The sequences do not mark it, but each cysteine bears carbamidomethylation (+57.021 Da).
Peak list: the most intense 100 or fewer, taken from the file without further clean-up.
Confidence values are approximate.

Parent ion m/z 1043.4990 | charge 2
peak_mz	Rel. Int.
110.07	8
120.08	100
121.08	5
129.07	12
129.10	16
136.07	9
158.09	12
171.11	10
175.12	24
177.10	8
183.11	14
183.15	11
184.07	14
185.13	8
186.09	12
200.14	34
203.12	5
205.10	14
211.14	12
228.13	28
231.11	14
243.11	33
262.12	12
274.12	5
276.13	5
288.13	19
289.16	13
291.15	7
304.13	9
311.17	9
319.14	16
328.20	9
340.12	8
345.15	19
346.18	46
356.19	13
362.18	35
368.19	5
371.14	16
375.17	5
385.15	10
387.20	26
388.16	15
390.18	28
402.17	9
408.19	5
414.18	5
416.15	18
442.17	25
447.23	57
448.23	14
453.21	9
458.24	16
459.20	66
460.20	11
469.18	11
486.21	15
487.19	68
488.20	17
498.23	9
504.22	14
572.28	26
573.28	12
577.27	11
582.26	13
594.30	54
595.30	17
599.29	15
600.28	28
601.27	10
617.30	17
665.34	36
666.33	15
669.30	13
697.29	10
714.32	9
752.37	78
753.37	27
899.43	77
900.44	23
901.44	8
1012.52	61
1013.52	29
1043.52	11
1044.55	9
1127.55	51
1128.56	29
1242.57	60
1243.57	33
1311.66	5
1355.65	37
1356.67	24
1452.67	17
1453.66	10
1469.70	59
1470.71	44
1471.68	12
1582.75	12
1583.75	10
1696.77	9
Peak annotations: 175.12 y1, 289.16 y3, 346.18 y4, 447.23 y5, 594.30 y6, 665.34 y7, 752.37 y8, 899.43 y9, 1012.52 y10, 1127.55 y11, 1242.57 y12, 1355.65 y13, 1469.70 y14, 262.12 b3, 319.14 b4, 390.18 b5, 504.22 b6, 617.30 b7, 158.09 y1-NH3, 577.27 y6-NH3, 1452.67 y14-NH3, 486.21 b6-H2O, 487.19 b6-NH3, 599.29 b7-H2O, 600.28 b7-NH3, 714.32 b8-NH3, 291.15 a4, 362.18 a5, 129.07 internal GA, 177.10 internal GF-CO, 186.09 internal AN, 200.14 internal NI-CO, 205.10 internal GF, 228.13 internal NI, 243.11 internal GAN, 276.13 internal FGA, 356.19 internal GANI, 453.21 internal FSAF, 120.08 imm. F, 121.08 imm. F isotope, 448.23 y5 isotope, 488.20 b6-NH3 isotope, 595.30 y6 isotope, 601.27 b7-NH3 isotope, 753.37 y8 isotope, 900.44 y9 isotope, 901.44 y9 2nd isotope, 1013.52 y10 isotope, 1128.56 y11 isotope, 1243.57 y12 isotope, 1453.66 y14-NH3 isotope, 1470.71 y14 isotope
Proposed peptides:
1. GGFGANINLDDLFSAFTGGGR: 99%
Chemical formula: C92H136N26O30
Calculated mass: 2084.9916 Da
Precursor error: -3.9 ppm
Bonds covered: 17 of 20
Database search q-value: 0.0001
Protein match: DnaJ homolog 1, mitochondrial (NCU05196, V5IP41)
Protein's organism: Neurospora crassa
Order not shown by the fragments: G1-F3

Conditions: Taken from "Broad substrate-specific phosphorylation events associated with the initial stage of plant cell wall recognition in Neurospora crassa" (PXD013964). Species sampled: Neurospora crassa. Protein cleavage by trypsin. Measured on Q Exactive.